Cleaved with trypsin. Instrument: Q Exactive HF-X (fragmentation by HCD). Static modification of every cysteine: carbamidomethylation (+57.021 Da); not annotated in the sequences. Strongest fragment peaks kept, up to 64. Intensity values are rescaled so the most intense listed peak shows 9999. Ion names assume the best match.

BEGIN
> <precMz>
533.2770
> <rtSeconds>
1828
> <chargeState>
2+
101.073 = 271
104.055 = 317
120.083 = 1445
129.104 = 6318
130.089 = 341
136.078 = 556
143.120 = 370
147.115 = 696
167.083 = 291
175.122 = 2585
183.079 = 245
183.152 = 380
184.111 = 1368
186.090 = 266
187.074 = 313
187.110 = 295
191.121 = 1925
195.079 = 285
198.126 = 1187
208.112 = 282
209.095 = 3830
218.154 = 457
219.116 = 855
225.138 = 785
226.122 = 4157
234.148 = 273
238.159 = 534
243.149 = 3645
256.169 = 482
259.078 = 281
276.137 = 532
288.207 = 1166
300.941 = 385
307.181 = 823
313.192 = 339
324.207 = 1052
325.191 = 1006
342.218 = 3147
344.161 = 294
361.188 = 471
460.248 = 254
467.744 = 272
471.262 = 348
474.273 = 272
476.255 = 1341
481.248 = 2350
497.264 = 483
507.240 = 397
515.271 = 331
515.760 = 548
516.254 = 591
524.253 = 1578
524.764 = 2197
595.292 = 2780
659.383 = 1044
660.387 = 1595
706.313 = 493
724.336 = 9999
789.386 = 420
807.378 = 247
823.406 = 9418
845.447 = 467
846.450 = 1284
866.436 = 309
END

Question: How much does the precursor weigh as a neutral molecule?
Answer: The calculation (m/z − 1.00728) × 2 returns 1064.539 Da.

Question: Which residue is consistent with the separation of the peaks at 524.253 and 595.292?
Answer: A gap of 71.039 fits alanine (A), residue mass 71.037.

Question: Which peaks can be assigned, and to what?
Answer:
724.336	y6
823.406	y7
226.122	b2-NH3
243.149	b2
342.218	b3
595.292	y5
175.122	y1
524.764	precursor-NH3^2
524.253	y4
476.255	y8^2
324.207	b3-H2O
325.191	b3-NH3
225.138	b2-H2O
136.078	imm(Y)
361.188	y3
471.262	b4
187.074	internal-AD
344.161	y3-NH3
467.744	y8-NH3^2

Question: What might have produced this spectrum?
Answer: NKVEAYADR
Posterior probability: 0.99
Lower-ranked matches: none in contention